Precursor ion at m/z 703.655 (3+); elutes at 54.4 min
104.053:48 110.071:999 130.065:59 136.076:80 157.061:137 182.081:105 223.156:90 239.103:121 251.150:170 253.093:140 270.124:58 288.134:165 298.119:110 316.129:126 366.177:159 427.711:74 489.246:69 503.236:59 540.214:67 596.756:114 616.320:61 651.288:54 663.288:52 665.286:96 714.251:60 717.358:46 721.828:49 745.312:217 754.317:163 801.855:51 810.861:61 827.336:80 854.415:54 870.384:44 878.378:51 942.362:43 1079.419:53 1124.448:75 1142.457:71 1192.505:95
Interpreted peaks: 182.08: y1 +Y, 239.10: y2 +G, 489.25: y4 +HI, 717.36: y6 +DI, 854.42: y7 +H, 427.71: y7++, 316.13: b2 +EW, 1142.46: b9, 754.32: b12++ +LHD, 810.86: b13++ +I, 298.12: b2-H2O, 663.29: b5-H2O, 878.38: b7-H2O, 1124.45: b9-H2O, 745.31: b12-H2O++, 801.86: b13-H2O++, 870.38: b14-H2O++, 288.13: a2, 223.16: LH-CO internal, 251.15: LH internal, 253.09: HD internal, 366.18: LHD internal, 503.24: HDIH internal, 104.05: immonium M, 110.07: immonium H, 136.08: immonium Y
Candidate sequences:
#1 EWLHDSQMDLHDIHIGY [99%]
Modifications: none; Formula: C94H133N25O29S; Calculated monoisotopic mass: 2107.9422 Da; Share of listed intensity explained: 77%; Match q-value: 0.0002; Measured neutral mass: 2107.943 Da; Cleavage: one end was not made by the enzyme; Residues the ladder does not order: E1-W2, L3-D9, H14-I15

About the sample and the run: Digestion of the proteins employed trypsin. For these spectra the fragmentation method was HCD.